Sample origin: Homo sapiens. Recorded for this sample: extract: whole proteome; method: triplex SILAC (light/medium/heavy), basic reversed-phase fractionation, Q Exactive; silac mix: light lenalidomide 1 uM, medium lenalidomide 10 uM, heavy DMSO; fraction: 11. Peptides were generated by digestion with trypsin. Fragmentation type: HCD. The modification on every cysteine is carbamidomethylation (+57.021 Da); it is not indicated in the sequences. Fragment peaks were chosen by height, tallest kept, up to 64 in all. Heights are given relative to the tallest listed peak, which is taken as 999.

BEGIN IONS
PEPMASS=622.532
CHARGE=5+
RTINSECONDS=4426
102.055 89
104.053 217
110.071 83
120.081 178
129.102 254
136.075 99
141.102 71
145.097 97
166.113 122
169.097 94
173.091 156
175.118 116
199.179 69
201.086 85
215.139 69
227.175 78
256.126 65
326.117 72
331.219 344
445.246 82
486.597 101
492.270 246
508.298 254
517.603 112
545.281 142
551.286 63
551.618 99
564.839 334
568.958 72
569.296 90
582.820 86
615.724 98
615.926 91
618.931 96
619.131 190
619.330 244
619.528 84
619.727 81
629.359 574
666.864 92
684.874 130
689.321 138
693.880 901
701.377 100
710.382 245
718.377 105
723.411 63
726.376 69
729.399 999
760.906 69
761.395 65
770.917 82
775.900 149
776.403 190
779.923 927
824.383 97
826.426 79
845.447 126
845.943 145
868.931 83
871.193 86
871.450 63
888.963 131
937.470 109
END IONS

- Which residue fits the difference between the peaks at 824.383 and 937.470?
  With a residue mass of 113.084, leucine or isoleucine (L/I) matches the gap of 113.087.

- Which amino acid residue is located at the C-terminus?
  R, that is, arginine.

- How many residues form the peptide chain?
  Number of residues: 27.

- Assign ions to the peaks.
  175.118: y1; 331.219: y2; 166.113: y2^2; 508.298: y8^2; 564.839: y9^2; 629.359: y10^2; 693.880: y11^2; 729.399: y12^2; 486.597: y12^3; 779.923: y13^2; 845.447: y14^2; 888.963: y15^2; 824.383: b7; 937.470: b8; 582.820: b10^2; 666.864: b12^2; 710.382: b13^2; 775.900: b14^2; 517.603: b14^3; 826.426: b15^2; 551.286: b15^3; 684.874: y11-H2O^2; 770.917: y13-H2O^2; 701.377: b13-H2O^2; 618.931: prec-H2O^5; 619.131: prec-NH3^5; 141.102: int PA-CO; 145.097: int TA-CO; 169.097: int PA; 173.091: int TA; 199.179: int IL-CO; 201.086: int AE; 215.139: int LT; 227.175: int IL; 256.126: int PAS; 102.055: immonium E; 104.053: immonium M; 110.071: immonium H; 551.618: b15^3 isotope; 619.330: prec-NH3^5 isotope; 619.528: prec-NH3^5 2nd isotope; 619.727: prec-NH3^5 3rd isotope; 776.403: b14^2 isotope; 845.943: y14^2 isotope

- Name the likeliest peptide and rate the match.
  KAETEQHIKVPASMTAEELTLEILDRR
Confidence in the match: 99%

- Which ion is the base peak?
  The annotation at m/z 729.399 is y12^2, which stands for the last 12 residues (AEELTLEILDRR), charge 2+.

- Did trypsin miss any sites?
  It contains 3, located after K1, K9 and R26.